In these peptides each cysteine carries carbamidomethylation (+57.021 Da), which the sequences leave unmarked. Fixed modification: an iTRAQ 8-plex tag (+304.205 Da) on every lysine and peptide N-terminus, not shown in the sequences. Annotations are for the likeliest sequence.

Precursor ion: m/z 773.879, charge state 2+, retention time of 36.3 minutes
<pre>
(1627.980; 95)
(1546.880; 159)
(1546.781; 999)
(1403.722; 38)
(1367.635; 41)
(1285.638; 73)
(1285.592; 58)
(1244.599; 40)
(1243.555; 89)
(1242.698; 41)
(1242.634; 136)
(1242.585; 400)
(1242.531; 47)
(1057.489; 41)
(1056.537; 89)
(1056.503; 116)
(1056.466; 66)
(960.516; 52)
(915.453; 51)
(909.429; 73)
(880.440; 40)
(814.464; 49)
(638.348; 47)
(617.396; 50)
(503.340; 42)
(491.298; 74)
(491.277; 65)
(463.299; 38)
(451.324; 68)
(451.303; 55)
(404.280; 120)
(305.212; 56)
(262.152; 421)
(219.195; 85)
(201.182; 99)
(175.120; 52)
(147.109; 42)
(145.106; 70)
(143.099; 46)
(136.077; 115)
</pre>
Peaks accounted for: immonium Y at 136.077, y1 at 175.120, y2 at 262.152, whole tag at 305.212, a1 at 463.299, b1 at 491.298, b2 at 638.348, y8 at 909.429, b4 at 915.453, y9 at 1056.503, y9 isotope at 1057.489, b8 at 1285.638, prec at 1546.781
Potential peptides:
1. WFYNVVGDSR: near certain, 99%
Bond coverage: 5 of 9 | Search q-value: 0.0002 | Residues whose order the peaks leave open: Y3-N4, V5-D8

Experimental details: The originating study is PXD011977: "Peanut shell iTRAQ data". The sample derives from Arachis hypogaea. Protease: trypsin. Recorded on TripleTOF 5600.